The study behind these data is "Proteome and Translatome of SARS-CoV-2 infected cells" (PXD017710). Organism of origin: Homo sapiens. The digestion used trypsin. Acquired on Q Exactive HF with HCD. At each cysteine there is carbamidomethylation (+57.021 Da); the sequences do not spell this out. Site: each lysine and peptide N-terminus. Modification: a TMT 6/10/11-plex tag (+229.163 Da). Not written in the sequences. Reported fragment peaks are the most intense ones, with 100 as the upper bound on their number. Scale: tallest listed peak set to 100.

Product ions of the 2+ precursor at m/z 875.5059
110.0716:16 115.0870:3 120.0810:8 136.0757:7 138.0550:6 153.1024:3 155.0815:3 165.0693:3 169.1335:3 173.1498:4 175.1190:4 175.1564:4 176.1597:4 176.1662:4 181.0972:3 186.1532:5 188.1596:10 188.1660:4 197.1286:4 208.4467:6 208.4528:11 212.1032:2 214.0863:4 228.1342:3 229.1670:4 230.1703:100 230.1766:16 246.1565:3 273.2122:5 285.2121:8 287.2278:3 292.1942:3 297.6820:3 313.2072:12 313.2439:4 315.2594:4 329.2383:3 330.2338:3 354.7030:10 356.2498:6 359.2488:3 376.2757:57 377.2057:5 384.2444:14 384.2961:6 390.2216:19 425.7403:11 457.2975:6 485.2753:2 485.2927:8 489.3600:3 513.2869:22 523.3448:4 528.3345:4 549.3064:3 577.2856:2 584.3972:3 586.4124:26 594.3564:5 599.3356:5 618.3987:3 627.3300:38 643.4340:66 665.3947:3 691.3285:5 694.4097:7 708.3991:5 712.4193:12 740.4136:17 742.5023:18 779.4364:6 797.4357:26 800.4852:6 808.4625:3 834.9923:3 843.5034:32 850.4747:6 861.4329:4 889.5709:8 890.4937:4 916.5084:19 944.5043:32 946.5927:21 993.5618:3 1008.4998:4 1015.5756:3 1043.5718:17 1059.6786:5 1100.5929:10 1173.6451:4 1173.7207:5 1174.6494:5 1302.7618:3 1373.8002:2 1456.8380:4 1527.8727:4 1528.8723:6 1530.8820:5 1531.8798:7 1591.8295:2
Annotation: y1 = 376.2757, y2 = 489.3600, y3 = 586.4124, y4 = 643.4340, y5 = 742.5023, y6 = 889.5709, y7 = 946.5927, y8 = 1059.6786, y9 = 1173.7207, y10 = 1302.7618, y11 = 1373.8002, b1 = 377.2057, b3 = 577.2856, b4 = 691.3285, b6 = 861.4329, b7 = 1008.4998, y1-NH3 = 359.2488, b2-CH4SO = 384.2444, b3-CH4SO = 513.2869, b4-CH4SO = 627.3300, b5-CH4SO = 740.4136, b6-CH4SO = 797.4357, b7-CH4SO = 944.5043, b8-CH4SO = 1043.5718, b9-CH4SO = 1100.5929, precursor-CH4SO^2 = 843.5034, imm F = 120.0810, tag ion = 230.1703
Suggested sequence: M[Oxidation]AENLGFVGPLK
Probability: 99%
Other candidates: -
Monoisotopic mass: 1748.9901 Da
Backbone bonds with an ion: 11 of 11
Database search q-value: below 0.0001
From protein: Succinate--CoA ligase [GDP-forming] subunit beta, mitochondrial (SUCLG2, Q96I99)
Residues: 207-218
Observed mass: 1748.997 Da